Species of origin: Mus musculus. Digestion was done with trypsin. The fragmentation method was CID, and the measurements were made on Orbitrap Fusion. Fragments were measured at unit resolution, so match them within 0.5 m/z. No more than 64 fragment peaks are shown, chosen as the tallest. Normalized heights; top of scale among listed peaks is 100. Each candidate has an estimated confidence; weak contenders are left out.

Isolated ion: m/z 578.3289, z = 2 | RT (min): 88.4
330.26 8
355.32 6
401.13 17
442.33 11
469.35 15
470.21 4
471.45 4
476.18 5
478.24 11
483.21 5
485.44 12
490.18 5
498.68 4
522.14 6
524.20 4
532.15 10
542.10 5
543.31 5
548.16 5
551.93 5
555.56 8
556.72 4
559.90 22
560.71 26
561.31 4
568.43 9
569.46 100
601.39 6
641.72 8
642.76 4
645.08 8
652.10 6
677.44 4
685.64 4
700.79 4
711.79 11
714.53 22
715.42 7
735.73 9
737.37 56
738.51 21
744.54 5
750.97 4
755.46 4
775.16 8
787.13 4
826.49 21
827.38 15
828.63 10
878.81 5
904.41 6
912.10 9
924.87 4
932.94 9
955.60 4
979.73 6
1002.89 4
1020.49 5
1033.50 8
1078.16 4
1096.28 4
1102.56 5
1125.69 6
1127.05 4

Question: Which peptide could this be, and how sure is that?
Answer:
  LSQILSDFPK(+8.01): 0.99

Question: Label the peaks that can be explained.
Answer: 601.39 (y5), 714.53 (y6), 955.60 (y8), 478.24 (y8++), 442.33 (b4), 555.56 (b5), 904.41 (b8), 469.35 (y8-H2O++), 569.46 (p-H2O++), 715.42 (y6 isotope)

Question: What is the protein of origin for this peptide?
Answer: GTP-binding protein 4 (Gtpbp4, Q99ME9), residues 62 to 71.

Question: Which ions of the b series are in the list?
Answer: b4, b5 and b8.

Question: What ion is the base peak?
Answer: m/z 569.46: p-H2O++, the whole peptide after loss of water.

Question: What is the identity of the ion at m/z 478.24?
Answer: It is y8++ at m/z 478.24: the last 8 residues (QILSDFPK), charge 2+.